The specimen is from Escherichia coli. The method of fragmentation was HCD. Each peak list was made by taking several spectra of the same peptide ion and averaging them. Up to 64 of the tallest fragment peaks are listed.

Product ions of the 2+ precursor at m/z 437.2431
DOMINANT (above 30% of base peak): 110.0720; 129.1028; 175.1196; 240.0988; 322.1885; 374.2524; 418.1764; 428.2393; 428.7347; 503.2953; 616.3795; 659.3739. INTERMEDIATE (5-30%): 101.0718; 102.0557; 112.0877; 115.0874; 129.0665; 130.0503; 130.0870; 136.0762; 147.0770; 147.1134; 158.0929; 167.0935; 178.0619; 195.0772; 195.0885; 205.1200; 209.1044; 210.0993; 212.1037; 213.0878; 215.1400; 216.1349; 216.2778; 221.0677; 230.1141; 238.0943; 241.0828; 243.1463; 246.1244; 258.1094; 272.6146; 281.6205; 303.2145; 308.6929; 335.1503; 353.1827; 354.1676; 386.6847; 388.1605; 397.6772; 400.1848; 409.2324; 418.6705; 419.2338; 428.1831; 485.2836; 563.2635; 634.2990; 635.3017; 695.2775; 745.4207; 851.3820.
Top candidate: QELEAKR [0.99]
Modifications: none
Matched intensity: 43%
Identified fragments: a1 101.0718, imm E 102.0557, imm R-NH3 112.0877, y1-NH3 158.0929, y1 175.1196, a2 230.1141, b2-H2O 240.0988, b2-NH3 241.0828, y4-H2O²⁺ 243.1463, b2 258.1094, y2 303.2145, y5²⁺ 308.6929, b3-H2O 353.1827, b3-NH3 354.1676, y3 374.2524, parent-H2O²⁺ 428.2393, parent-NH3²⁺ 428.7347, y4-H2O 485.2836, y4 503.2953, y5 616.3795, y6 745.4207